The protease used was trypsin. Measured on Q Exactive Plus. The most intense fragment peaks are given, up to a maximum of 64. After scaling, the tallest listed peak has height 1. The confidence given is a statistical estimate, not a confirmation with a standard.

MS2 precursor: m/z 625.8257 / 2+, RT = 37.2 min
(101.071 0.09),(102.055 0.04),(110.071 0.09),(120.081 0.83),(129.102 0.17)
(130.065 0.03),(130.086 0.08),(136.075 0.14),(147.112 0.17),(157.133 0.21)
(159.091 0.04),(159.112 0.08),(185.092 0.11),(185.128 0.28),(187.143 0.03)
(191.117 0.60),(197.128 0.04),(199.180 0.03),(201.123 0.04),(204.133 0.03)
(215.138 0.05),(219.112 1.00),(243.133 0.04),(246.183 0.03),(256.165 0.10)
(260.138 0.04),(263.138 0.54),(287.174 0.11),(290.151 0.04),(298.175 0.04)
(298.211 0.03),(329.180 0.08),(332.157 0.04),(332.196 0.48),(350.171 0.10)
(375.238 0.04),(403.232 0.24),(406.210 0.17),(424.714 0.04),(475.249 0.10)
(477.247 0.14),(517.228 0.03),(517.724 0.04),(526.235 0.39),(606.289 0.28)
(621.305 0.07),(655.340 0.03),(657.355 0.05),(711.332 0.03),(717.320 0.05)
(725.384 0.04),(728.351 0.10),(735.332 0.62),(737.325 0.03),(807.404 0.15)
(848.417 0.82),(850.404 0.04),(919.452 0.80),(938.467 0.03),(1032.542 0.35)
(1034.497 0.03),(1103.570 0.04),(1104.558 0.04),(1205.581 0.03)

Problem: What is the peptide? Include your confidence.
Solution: FALALEEAC(cam)VK
Conf.: 0.99

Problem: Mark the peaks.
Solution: y1 +K = 147.112, y2 +V = 246.183, y3 +C(cam) = 406.210, y4 +A = 477.247, y5 +E = 606.289, y6 +E = 735.332, y7 +L = 848.417, y7 2+ = 424.714, y8 +A = 919.452, y9 +L = 1032.542, y10 +A = 1103.570, b2 +FA = 219.112, b3 +L = 332.196, b4 +A = 403.232, y1-H2O = 129.102, y1-NH3 = 130.086, y6-H2O = 717.320, a2 = 191.117, a4 = 375.238, int. AL-CO = 157.133, int. AL = 185.128, int. LE-CO = 215.138, int. LE = 243.133, int. ALA = 256.165, int. LAL = 298.211, immonium E = 102.055, immonium F = 120.081